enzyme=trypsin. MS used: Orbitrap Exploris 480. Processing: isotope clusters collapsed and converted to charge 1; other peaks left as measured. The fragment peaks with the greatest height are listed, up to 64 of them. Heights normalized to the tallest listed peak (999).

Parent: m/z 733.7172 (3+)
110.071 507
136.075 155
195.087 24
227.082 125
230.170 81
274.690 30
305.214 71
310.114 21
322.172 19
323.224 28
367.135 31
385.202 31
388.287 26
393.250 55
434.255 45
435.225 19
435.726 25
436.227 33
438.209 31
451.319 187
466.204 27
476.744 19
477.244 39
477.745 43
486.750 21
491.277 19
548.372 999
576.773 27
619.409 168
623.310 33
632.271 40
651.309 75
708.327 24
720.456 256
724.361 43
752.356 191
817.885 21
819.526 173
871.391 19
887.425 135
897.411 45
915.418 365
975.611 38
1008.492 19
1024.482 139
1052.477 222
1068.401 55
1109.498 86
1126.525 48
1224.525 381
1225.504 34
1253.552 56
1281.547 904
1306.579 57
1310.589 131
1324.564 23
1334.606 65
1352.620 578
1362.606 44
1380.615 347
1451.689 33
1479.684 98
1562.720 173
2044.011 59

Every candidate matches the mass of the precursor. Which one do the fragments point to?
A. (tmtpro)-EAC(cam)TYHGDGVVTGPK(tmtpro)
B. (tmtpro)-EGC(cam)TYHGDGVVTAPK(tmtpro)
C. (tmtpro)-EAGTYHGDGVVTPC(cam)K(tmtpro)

B; (tmtpro)-EGC(cam)TYHGDGVVTAPK(tmtpro).

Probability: 99%
Interpreted peaks:
* 110.071 = imm. H
* 136.075 = imm. Y
* 195.087 = internal-HG
* 274.690 = y_2++
* 305.214 = intact tag
* 310.114 = internal-HGD
* 367.135 = internal-HGDG
* 434.255 = b_1
* 451.319 = y_1
* 491.277 = b_2
* 548.372 = y_2
* 619.409 = y_3
* 623.310 = a_3
* 632.271 = b_9-H2O++
* 651.309 = b_3
* 720.456 = y_4
* 724.361 = a_4
* 752.356 = b_4
* 819.526 = y_5
* 887.425 = a_5
* 897.411 = b_5-H2O
* 915.418 = b_5
* 975.611 = y_7
* 1024.482 = a_6
* 1052.477 = b_6
* 1109.498 = b_7
* 1224.525 = b_8
* 1253.552 = a_9
* 1281.547 = b_9
* 1352.620 = a_10
* 1362.606 = b_10-H2O
* 1380.615 = b_10
* 1451.689 = a_11
* 1479.684 = b_11
* 1562.720 = b_12-H2O